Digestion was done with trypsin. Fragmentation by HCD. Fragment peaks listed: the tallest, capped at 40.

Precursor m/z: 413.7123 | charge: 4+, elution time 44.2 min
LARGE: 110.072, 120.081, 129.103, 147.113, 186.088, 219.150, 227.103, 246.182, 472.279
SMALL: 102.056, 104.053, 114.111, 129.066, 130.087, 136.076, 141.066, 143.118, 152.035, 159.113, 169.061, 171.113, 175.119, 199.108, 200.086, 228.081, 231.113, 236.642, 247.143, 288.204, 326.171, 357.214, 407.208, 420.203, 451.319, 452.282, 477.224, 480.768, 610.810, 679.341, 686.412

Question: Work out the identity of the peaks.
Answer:
147.113  y1 +K
246.182  y2 +V
472.279  y4 +PE
236.642  y4²⁺
686.412  y6 +TL
480.768  y8²⁺ +HH
610.810  y10²⁺ +ME
186.088  b2 +GQ
129.103  y1-H2O
130.087  y1-NH3
357.214  y3-H2O
169.061  b2-NH3
199.108  internal PE-CO
219.150  internal FV-CO
227.103  internal PE
247.143  internal FV
326.171  internal PEV
102.056  immonium E
104.053  immonium M
110.072  immonium H
120.081  immonium F

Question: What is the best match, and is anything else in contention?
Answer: GQFVMEHHTLPEVK, high